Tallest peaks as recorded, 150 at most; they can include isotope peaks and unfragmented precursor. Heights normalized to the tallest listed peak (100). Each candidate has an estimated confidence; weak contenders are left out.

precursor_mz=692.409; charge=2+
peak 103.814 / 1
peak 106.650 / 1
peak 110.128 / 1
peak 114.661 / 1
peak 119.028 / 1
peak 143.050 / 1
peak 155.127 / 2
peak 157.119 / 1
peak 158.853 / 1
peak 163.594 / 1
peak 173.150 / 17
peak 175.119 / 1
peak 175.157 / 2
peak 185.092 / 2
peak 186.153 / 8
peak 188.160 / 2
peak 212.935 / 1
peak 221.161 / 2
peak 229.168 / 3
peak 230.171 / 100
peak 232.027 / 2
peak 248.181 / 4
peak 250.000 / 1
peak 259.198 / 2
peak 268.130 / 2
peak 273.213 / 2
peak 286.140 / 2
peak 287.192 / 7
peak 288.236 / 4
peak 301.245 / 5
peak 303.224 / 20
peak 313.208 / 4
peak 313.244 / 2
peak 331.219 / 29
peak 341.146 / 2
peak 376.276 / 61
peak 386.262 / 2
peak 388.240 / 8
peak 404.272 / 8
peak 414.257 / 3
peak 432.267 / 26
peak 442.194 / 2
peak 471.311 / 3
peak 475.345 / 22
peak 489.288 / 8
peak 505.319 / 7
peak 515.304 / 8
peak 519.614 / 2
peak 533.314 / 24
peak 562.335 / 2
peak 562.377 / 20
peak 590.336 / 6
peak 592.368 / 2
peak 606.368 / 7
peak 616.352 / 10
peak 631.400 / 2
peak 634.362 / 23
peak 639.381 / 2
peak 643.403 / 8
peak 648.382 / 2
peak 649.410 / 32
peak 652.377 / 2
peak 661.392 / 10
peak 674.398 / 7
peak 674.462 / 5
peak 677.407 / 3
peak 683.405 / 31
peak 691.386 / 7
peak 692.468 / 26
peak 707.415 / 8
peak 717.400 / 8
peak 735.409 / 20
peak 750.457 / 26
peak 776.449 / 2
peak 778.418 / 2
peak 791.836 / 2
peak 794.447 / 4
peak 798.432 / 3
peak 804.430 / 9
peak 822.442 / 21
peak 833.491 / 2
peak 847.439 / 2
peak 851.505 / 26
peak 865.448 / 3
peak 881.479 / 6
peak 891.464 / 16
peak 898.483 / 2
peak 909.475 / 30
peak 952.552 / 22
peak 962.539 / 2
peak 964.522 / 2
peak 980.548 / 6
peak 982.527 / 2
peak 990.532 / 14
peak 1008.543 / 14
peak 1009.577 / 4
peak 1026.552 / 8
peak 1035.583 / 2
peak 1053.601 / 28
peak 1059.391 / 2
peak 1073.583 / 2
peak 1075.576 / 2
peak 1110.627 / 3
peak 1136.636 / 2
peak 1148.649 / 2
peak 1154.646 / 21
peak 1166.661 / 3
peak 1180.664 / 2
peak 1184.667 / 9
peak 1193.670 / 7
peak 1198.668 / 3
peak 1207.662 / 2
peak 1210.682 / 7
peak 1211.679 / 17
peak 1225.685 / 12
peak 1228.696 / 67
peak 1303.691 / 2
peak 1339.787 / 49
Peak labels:
- y1, 376.276
- y2, 475.345
- y3, 562.377
- y4, 649.410
- y5, 750.457
- y6, 851.505
- y7, 952.552
- y8, 1053.601
- b1, 331.219
- b2, 432.267
- b3, 533.314
- b4, 634.362
- b5, 735.409
- b6, 822.442
- b7, 909.475
- b8, 1008.543
- y4-H2O, 631.400
- y6-H2O, 833.491
- y8-H2O, 1035.583
- b2-H2O, 414.257
- b3-H2O, 515.304
- b4-H2O, 616.352
- b5-H2O, 717.400
- b6-H2O, 804.430
- b7-H2O, 891.464
- b8-H2O, 990.532
- a1, 303.224
- a2, 404.272
- a3, 505.319
- a4, 606.368
- a5, 707.415
- a6, 794.447
- a7, 881.479
- a8, 980.548
- parent-H2O^2+, 683.405
- whole tag, 230.171
Sequence: [TMT6plex]-TTTTTSSVK[TMT6plex]
Confidence: high
Next best: none close
Elemental formula: C53[13C]8H108N12[15N]2O21
Bonds covered: 8 of 8
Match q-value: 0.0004
From protein: Microtubule-associated protein (MAP4, A0A8C0P3H4)
Residues: 2074-2082
Protein's organism: Canis lupus
Precursor neutral mass: 1382.803 Da
Order taken from the database: none

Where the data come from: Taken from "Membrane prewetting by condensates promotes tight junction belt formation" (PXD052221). This one is from Canis lupus familiaris. Time-resolved APEX2 proximity proteomics of ZO-1 in MDCK-II cells after a calcium switch, to follow how tight junction composition changes during belt assembly. Samples are compared with the calcium-depleted state (time zero) using TMT10plex labelling. Recorded for this sample: strain: MDCK-II. Enzyme: trypsin. Instrument used: Orbitrap Fusion Lumos.